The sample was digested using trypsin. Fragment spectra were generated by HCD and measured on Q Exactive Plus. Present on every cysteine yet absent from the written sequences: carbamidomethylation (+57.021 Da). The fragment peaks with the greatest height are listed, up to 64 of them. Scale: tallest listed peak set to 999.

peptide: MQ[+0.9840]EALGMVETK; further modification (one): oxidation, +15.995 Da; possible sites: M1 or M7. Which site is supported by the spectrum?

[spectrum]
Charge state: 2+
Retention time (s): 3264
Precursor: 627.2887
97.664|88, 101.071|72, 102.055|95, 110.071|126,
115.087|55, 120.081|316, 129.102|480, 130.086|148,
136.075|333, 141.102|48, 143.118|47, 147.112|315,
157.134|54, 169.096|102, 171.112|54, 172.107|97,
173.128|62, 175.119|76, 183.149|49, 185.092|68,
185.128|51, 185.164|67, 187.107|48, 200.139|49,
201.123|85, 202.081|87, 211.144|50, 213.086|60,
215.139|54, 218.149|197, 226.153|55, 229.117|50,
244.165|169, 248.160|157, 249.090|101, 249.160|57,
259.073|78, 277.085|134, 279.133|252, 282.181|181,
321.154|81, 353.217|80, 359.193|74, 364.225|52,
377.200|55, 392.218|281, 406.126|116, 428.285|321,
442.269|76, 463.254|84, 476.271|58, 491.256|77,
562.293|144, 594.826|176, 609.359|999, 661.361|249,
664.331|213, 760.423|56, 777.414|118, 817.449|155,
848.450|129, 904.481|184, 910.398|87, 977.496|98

The position is M1, as in M[+15.9949]Q[+0.9840]EALGMVETK. Evidence: b2 at 277.085, y6 at 664.331 and y8 at 848.450. Fits M1. Does not fit M7.

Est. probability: 99%
Assignments:
147.112,y1
248.160,y2
377.200,y3
476.271,y4
664.331,y6
777.414,y7
848.450,y8
977.496,y9
277.085,b2
406.126,b3
129.102,y1-H2O
130.086,y1-NH3
359.193,y3-H2O
213.086,b2-CH4SO
259.073,b2-H2O
249.090,a2
102.055,imm E